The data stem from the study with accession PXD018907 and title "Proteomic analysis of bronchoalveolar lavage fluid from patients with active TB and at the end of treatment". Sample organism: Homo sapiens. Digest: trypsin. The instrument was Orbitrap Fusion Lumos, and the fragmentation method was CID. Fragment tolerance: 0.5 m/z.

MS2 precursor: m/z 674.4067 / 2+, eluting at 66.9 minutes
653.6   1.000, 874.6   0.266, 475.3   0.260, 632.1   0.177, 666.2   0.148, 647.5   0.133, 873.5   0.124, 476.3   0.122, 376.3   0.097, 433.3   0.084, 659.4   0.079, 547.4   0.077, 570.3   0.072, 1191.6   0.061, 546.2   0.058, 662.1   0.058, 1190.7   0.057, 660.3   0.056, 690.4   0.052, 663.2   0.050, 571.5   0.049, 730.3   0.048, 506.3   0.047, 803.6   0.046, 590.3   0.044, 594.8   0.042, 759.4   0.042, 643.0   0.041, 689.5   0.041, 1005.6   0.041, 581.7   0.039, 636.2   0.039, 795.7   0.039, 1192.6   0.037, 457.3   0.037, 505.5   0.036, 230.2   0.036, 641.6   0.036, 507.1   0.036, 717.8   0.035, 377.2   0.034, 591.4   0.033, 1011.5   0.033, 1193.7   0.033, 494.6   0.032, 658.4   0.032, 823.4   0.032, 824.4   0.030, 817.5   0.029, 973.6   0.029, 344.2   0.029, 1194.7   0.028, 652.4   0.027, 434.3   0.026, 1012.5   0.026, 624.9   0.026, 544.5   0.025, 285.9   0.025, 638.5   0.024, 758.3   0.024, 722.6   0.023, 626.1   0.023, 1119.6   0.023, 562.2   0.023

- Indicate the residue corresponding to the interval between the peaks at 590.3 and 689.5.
  The difference is 99.2, which corresponds to valine (V), residue mass 99.1.

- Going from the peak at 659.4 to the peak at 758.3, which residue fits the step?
  Difference 98.9, in line with valine (V) (residue mass 99.1).

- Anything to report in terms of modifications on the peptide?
  Yes. Reportable: a TMT 6/10/11-plex tag on the N-terminus and a TMT 6/10/11-plex tag on K8.

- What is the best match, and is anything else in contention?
  1. [TMT6plex]-NMAIVDVK[TMT6plex]: secure, 99%

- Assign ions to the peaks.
  y2 or b2	475.3
precursor-NH3^2	666.2
b6 or y6	873.5
y1	376.3
b4	659.4
b3	546.2
y3	590.3
y4	689.5
y1 iso1	377.2
b1	344.2
b5	758.3